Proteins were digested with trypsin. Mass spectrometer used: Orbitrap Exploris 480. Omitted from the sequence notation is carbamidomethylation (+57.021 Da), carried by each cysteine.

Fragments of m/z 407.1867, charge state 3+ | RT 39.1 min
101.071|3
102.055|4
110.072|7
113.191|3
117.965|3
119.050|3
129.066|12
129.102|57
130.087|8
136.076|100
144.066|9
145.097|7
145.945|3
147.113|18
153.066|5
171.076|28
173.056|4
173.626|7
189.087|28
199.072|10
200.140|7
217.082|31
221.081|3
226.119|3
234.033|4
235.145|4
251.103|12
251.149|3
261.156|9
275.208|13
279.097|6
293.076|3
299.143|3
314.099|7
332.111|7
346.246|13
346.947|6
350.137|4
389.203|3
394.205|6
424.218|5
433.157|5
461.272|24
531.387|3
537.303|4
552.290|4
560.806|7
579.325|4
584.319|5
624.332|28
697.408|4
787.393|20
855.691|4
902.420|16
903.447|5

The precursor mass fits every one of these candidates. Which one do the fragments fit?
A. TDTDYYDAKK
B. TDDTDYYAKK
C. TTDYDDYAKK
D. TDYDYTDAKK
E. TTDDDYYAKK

A; TDTDYYDAKK. Totals of matched b and y ions: 11 for A, 9 for B, 6 for C, 6 for D and 8 for E.

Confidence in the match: confident
Annotation:
ion	m/z
y1	147.11
y2	275.21
y3	346.25
y3++	173.63
y4	461.27
y5	624.33
y6	787.39
y6++	394.21
y7	902.42
b2	217.08
b4	433.16
y1-H2O	129.10
y1-NH3	130.09
b2-H2O	199.07
a2	189.09
AK internal	200.14
DY-CO internal	251.10
DY internal	279.10
DTD-H2O internal	314.10
DTD internal	332.11
YDA internal	350.14
Y immonium	136.08